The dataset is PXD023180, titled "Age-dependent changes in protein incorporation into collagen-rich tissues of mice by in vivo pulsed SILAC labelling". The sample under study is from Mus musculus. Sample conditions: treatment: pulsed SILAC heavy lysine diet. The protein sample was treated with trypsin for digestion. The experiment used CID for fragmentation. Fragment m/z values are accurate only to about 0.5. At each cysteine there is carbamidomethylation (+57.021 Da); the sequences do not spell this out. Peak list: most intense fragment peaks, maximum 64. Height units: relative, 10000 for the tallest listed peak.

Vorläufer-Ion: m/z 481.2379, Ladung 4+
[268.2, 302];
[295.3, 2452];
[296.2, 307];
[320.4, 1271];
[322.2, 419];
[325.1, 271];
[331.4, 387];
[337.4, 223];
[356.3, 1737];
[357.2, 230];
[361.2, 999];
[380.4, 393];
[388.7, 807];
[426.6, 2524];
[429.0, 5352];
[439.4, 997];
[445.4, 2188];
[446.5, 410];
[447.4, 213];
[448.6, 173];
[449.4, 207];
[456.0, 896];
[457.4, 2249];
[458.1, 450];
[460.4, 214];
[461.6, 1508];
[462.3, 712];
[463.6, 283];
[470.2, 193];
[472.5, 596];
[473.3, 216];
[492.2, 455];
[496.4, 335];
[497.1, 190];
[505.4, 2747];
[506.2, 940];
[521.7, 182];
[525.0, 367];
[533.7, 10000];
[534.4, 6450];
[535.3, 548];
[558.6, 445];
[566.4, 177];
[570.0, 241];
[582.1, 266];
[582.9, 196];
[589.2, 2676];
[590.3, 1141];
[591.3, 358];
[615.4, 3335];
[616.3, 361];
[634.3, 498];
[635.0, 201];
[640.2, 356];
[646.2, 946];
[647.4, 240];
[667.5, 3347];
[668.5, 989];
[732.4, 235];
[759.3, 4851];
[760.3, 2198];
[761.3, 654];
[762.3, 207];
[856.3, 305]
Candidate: RGPRGDP[Oxidation]GTVGPP[Oxidation]GPMGER, probability 60%; something unlisted, probability 40%
Neutral mass: 1920.922 Da
What each peak is:
y3 361.2
y4 492.2
y5 589.2
y5++ 295.3
y6 646.2
y7 759.3
y8 856.3
y8++ 429.0
y9++ 457.4
b6++ 320.4
b9++ 456.0
b10++ 505.4
b11++ 533.7
b11+++ 356.3
b12+++ 388.7
b14++ 667.5
b14+++ 445.4
y5 13C 590.3
y6 13C 647.4
y7 13C 760.3